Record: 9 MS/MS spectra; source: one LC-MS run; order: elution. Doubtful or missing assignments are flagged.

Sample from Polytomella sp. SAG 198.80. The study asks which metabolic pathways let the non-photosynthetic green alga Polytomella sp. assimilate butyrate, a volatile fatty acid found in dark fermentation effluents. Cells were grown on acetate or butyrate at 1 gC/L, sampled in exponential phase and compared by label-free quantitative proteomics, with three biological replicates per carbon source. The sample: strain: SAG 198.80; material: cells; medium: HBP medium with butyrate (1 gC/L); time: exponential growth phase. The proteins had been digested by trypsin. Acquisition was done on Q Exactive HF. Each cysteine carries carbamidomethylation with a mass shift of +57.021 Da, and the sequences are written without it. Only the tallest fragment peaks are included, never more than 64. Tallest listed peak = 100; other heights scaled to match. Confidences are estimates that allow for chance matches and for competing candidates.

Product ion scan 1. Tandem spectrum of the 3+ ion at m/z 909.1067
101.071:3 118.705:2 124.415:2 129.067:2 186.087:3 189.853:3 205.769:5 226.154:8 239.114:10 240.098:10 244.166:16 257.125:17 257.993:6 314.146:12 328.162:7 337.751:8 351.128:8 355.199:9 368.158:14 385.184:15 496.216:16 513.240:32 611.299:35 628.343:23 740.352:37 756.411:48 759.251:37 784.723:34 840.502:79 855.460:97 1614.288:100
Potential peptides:
- NAQQASQQQSASQQQQQVQQQQPK at M+1 - 85%
- none of these - 15%
Fragment annotation:
y2+: 244.166
y5+: 628.343
y6+: 756.411
y7+: 855.460
b2+: 186.087
b3+: 314.146
b5+: 513.240
y2-H2O+: 226.154
y3-NH3+: 355.199
b5-NH3+: 496.216
int. AQQ: 328.162
int. QQQ: 385.184
Q immonium: 101.071

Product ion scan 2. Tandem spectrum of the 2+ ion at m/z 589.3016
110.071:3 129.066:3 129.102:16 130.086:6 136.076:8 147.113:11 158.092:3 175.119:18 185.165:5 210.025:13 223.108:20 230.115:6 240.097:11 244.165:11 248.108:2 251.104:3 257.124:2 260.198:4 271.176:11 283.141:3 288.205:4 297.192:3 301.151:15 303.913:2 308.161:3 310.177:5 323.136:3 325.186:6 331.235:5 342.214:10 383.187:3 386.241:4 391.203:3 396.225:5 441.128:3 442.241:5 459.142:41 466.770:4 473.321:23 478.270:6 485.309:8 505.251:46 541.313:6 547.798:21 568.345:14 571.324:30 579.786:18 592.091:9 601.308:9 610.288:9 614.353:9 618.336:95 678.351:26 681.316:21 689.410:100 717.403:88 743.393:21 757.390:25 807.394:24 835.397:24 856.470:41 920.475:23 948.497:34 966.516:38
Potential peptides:
- QQLEEAM[Oxidation]ALK at M+1 - 99%
Fragment annotation:
y1+: 147.113
y2+: 260.198
y3+: 331.235
y4+: 478.270
y6+: 678.351
y7+: 807.394
y8+: 920.475
b2+: 257.124
y1-H2O+: 129.102
y1-NH3+: 130.086
y5-CH4SO+: 485.309
y6-CH4SO+: 614.353
y7-CH4SO+: 743.393
b2-NH3+: 240.097
b5-H2O+: 610.288
b6-H2O+: 681.316
a3+: 342.214

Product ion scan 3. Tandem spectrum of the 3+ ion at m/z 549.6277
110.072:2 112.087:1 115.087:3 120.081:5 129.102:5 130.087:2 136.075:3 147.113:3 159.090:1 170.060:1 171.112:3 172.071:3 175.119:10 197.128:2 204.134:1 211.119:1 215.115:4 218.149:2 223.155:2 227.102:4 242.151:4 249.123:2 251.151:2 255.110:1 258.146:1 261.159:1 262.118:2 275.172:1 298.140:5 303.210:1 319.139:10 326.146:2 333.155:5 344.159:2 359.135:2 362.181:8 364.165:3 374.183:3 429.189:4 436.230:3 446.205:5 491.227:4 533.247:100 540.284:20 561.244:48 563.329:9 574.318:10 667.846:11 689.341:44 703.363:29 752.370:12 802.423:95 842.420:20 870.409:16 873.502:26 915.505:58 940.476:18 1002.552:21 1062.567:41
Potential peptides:
- AAVAGNTFILKPCER - 99%
Fragment annotation:
y1+: 175.119
y4+: 561.244
y5+: 689.341
y6+: 802.423
y7+: 915.505
y8+: 1062.567
y11++: 667.846
y12++: 703.363
b3+: 242.151
a2+: 115.087
int. AV: 171.112
int. GN: 172.071
int. TF: 249.123
int. FI: 261.159
R-NH3 immonium: 112.087
F immonium: 120.081

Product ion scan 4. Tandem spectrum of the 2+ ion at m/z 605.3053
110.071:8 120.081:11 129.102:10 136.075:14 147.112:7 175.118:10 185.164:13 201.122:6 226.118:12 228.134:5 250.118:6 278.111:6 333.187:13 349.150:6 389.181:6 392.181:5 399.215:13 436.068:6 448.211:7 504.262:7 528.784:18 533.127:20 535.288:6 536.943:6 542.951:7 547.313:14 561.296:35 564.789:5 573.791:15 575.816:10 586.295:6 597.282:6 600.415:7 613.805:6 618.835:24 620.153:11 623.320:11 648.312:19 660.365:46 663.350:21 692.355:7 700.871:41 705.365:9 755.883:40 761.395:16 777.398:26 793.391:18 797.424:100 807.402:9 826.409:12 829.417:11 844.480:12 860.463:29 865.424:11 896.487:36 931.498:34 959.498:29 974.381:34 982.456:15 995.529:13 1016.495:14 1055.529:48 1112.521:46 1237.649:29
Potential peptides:
- NYAVLAGDVMR at M+1 - 98%
Fragment annotation:
y1+: 175.118
y6+: 648.312
y7+: 761.395
y8+: 860.463
y9+: 931.498
b2+: 278.111
b3+: 349.150
b4+: 448.211
b5+: 561.296
b10-H2O+: 1016.495
a2+: 250.118
Y immonium: 136.075

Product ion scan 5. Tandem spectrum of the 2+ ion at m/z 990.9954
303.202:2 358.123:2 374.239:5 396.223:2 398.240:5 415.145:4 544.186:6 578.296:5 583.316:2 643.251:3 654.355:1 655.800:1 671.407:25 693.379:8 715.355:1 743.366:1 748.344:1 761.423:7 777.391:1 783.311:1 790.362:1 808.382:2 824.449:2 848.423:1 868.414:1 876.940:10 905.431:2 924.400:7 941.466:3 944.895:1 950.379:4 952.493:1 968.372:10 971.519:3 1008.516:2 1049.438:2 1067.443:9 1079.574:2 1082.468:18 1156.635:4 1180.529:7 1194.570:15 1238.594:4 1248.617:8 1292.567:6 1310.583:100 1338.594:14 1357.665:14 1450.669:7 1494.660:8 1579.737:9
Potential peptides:
- VEGPLQYDASIDPSIAGVK plus a sodium ion in place of a proton (+21.982 Da), site not determined - 90%
Fragment annotation:
y3+: 303.202
y4+: 374.239
y7+: 671.407
y10+: 1008.516
y11+: 1079.574
y13+: 1357.665
y14++: 743.366
y16++: 848.423
y17++: 876.940
y18++: 941.466
b12+: 1310.583
b14+: 1494.660
y17-NH3++: 868.414
b12-H2O+: 1292.567
int. GPLQ: 396.223

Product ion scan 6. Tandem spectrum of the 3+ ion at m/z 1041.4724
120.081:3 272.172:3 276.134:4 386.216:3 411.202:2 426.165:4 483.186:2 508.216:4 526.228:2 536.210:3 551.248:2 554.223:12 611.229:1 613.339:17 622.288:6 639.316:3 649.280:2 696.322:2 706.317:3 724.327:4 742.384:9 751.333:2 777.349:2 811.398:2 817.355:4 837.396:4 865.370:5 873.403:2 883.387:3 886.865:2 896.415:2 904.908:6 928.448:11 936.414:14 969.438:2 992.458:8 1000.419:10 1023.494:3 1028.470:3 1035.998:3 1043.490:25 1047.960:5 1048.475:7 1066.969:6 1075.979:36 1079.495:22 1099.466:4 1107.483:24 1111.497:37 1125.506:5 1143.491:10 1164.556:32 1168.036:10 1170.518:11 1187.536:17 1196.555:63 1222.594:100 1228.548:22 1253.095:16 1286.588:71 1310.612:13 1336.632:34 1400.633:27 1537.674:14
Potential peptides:
- FGVPM[Oxidation]GYGGPHAGFLACCDDHKRLMPGR at M+3 - 50%
- none of these - 50%
Fragment annotation:
y23++: 1286.588
b12+: 1187.536
b14++: 696.322
y21-NH3++: 1168.036
F immonium: 120.081

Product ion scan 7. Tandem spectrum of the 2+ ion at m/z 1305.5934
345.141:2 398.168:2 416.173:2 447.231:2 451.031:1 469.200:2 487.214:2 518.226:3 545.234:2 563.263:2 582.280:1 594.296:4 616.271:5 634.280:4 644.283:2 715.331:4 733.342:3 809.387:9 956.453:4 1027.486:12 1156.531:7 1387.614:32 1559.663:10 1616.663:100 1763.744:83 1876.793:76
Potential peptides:
- AATGDAFVLFGGDCAEAFSQFSANR at M+1 - 99%
Fragment annotation:
y4+: 447.231
y5+: 594.296
y7+: 809.387
y8+: 956.453
y9+: 1027.486
y10+: 1156.531
y12+: 1387.614
y14+: 1559.663
y15+: 1616.663
y16+: 1763.744
y17+: 1876.793
b5+: 416.173
b6+: 487.214
b7+: 634.280
b8+: 733.342
b5-H2O+: 398.168
b6-H2O+: 469.200
b7-H2O+: 616.271
b8-H2O+: 715.331
int. ATGD: 345.141

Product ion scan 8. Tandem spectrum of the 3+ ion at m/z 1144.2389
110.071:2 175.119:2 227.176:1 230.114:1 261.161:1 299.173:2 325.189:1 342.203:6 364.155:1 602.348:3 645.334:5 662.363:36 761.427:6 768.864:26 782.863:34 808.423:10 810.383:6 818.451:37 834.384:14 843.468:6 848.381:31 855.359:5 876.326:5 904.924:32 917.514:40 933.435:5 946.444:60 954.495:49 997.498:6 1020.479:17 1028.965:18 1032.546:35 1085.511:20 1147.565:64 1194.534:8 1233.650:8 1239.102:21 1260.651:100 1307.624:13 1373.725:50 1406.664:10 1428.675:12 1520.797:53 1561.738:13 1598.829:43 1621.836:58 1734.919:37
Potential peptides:
- ILDFLSHQPESCHMLTFILDDVGVPLNYR at M+1 - 99%
Fragment annotation:
y1+: 175.119
y5+: 662.363
y6+: 761.427
y7+: 818.451
y8+: 917.514
y9+: 1032.546
y10+: 1147.565
y11+: 1260.651
y12+: 1373.725
y13+: 1520.797
y14+: 1621.836
y15+: 1734.919
b2+: 227.176
b3+: 342.203
b5+: 602.348
b8+: 954.495
b13++: 782.863
b14++: 848.381
b15++: 904.924
b17++: 1028.965
b18++: 1085.511
y5-NH3+: 645.334
b7-H2O+: 808.423
b16-H2O++: 946.444
b17-NH3++: 1020.479
H immonium: 110.071

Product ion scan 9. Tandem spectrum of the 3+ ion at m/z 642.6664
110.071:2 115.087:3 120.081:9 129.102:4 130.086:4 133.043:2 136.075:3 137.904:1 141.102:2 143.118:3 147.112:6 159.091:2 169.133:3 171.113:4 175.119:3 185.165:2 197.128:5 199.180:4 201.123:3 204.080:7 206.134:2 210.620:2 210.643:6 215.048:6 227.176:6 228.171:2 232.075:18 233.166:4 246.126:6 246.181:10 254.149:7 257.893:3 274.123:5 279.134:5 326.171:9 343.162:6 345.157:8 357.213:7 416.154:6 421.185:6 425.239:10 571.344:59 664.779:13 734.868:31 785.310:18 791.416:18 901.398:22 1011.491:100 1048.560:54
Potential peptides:
- ACLLFCLLNDLPVEVK + a sodium ion in place of a proton (+21.982 Da) (site open) - 40%
- none of these - 60%
Fragment annotation:
y1+: 147.112
y2+: 246.181
y5+: 571.344
y9+: 1048.560
y12++: 734.868
y13++: 791.416
b2+: 232.075
b3+: 345.157
y1-H2O+: 129.102
y1-NH3+: 130.086
y2-H2O+: 228.171
y3-H2O+: 357.213
a2+: 204.080
int. PV-CO: 169.133
int. PV: 197.128
int. LL-CO: 199.180
int. LL: 227.176
int. CL-CO: 246.126
int. CL: 274.123
int. PVE: 326.171
int. PVEV: 425.239
F immonium: 120.081
C(cam) immonium: 133.043